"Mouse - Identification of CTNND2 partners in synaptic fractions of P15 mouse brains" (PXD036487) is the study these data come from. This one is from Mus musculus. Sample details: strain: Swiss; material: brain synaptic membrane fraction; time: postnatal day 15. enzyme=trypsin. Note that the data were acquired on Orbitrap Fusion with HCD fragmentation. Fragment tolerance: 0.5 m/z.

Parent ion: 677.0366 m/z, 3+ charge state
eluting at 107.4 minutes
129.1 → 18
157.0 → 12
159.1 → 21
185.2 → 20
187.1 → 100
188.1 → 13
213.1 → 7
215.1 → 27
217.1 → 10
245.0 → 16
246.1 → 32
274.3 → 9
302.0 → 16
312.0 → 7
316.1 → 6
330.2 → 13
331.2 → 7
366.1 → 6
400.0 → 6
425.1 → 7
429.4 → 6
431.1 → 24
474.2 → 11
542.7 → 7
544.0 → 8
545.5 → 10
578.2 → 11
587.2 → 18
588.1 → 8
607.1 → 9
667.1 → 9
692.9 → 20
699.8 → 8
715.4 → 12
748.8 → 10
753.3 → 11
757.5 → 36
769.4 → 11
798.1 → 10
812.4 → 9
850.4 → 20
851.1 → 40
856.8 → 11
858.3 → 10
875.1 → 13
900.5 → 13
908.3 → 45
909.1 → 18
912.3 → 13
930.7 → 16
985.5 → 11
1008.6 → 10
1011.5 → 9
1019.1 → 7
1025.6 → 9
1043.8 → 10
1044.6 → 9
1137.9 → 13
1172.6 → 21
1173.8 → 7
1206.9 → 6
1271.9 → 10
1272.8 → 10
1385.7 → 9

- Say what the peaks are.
    159.1 immonium W
  187.1 a2
  215.1 b2
  246.1 y2
  312.0 b3-H2O
  330.2 b3
  429.4 b7^2
  474.2 y4
  587.2 y5 or y10^2
  692.9 y12^2
  715.4 y6
  757.5 y13^2
  769.4 b13-H2O^2
  812.4 y7-NH3
  850.4 y14^2
  908.3 y15^2
  1172.6 y10
  1173.8 y10 isotope

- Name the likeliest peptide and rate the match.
  TLDWEIVELTNKLLDAR [99%]

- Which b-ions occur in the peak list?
  b2, b3 and b7.